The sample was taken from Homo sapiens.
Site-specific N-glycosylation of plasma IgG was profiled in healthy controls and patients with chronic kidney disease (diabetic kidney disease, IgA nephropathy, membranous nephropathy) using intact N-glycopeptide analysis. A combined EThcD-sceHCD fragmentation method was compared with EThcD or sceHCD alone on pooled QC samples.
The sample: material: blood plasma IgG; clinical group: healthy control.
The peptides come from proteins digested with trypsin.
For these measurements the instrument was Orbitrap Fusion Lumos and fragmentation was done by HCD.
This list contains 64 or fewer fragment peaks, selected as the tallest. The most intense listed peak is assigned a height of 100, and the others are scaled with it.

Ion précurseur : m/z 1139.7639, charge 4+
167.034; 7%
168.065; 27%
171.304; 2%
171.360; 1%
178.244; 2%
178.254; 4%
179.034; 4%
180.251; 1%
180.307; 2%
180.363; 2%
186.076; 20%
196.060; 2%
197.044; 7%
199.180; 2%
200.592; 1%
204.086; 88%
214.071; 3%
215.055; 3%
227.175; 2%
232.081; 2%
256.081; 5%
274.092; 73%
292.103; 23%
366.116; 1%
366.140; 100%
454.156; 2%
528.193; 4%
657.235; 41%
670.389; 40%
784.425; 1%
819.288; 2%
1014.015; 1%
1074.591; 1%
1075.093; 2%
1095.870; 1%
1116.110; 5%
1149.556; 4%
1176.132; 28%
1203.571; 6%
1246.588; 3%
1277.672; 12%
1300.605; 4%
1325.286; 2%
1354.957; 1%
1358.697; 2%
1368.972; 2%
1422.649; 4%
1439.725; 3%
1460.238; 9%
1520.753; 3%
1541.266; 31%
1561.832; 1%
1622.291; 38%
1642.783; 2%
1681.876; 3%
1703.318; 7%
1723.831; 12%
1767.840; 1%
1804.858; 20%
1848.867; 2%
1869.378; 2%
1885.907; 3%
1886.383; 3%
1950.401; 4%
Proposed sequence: no confident match
Measured neutral mass: 4555.026 Da